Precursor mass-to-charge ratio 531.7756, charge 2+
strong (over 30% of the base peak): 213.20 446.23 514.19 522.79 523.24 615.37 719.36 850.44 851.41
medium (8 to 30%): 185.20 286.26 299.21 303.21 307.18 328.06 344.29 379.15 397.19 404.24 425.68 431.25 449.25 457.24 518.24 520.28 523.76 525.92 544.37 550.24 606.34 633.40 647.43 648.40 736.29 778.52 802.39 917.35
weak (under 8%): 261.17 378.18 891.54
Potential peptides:
1. VLMLDTENK, 0.95
PTMs: none; Calculated mass: 1061.5427 Da; Mass error: -5.7 ppm; Backbone bonds with an ion: 4 of 8; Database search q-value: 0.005; Source protein: Mg-protoporphyrin IX chelatase (AB1Y20_000090, A0AB34K4W5); Location: 720-728; Protein's organism: Prymnesium parvum; Measured neutral mass: 1061.537 Da
Matched peaks: 185.20: a2 | 213.20: b2 | 261.17: y2 | 344.29: b3 | 425.68: y7++ | 457.24: b4 | 523.24: p-H2O++ | 544.37: a5 | 606.34: y5 | 719.36: y6 | 802.39: b7 | 850.44: y7 | 851.41: y7 isotope

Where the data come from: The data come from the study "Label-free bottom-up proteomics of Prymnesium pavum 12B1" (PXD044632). The sample comes from Prymnesium parvum. Conditions of this sample: strain: 12B1; material: lyophilized cell pellet; extract: tryptic peptides (urea/SDS lysate). Proteins were subjected to digestion with trypsin. MS instrument: Orbitrap Fusion | fragmentation: CID. Fragments were measured at unit resolution, so match them within 0.5 m/z.